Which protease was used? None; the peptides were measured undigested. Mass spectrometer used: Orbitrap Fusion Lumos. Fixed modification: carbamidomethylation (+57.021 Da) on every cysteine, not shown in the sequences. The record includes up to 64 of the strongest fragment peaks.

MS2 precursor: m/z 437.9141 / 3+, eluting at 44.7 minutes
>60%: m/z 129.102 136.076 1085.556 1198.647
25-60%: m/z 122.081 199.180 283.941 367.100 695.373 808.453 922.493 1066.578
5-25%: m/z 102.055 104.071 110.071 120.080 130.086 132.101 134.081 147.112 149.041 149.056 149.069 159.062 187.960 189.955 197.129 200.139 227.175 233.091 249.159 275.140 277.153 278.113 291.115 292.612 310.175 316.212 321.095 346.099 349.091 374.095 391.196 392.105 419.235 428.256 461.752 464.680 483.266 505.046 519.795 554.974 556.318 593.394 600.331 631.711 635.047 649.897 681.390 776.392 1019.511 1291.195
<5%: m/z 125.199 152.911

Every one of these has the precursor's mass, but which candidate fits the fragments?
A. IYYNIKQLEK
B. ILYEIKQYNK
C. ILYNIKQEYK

Best fit: C
A count of matched b and y ions gives 3 for A, 6 for B and 9 for C.

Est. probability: 99%
Fragment assignments:
102.055: imm(E)
129.102: y1-H2O
130.086: y1-NH3
136.076: imm(Y)
147.112: y1
199.180: a2
227.175: b2
275.140: y4-H2O++
310.175: y2
391.196: internal LYN
428.256: b7-H2O++
461.752: y7++
600.331: b5-NH3
695.373: y5
808.453: y6
922.493: y7
1085.556: y8
1198.647: y9